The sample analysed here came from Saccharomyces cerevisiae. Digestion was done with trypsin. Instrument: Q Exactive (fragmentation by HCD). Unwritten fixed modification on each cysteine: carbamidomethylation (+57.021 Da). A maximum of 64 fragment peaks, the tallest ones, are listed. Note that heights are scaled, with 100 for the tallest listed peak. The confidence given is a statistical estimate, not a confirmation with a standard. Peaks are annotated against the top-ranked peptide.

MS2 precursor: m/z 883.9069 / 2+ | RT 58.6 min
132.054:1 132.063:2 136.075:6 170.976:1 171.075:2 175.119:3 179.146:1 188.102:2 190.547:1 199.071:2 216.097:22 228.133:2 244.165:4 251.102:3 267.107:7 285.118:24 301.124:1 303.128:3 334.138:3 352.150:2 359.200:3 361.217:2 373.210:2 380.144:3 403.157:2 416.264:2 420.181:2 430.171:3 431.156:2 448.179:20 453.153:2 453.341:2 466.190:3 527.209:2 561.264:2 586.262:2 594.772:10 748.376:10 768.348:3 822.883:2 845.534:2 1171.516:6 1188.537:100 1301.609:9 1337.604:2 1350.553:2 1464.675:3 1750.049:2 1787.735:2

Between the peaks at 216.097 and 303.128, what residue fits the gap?
They sit 87.031 apart, and that matches serine (S) (residue mass 87.032).

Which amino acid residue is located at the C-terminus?
It is arginine (R).

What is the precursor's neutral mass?
(m/z − 1.00728) × 2 = 1765.799 Da.

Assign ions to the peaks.
175.119  y1
361.217  y3
748.376  y6
1188.537  y10
594.772  y10^2
1301.609  y11
1464.675  y12
216.097  b2
303.128  b3
466.190  b4
1171.516  y10-17
586.262  y10-17^2
199.071  b2-17
285.118  b3-18
448.179  b4-18
561.264  b5-18
188.102  a2
251.102  int SY
334.138  int TSY-18
352.150  int TSY
136.075  imm Y

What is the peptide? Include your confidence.
NTSYIPNNDNCLSVR
Chance of being right: 0.99

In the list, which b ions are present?
b2, b3 and b4.

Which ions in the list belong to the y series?
y1, y3, y6, y10, y11 and y12.

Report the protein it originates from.
Ribosome biogenesis protein UTP30 (UTP30, P36144), residues 186 to 200.

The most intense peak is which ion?
The peak at m/z 1188.537 comes from y10, that is, the last 10 residues (PNNDNCLSVR), charge 1+.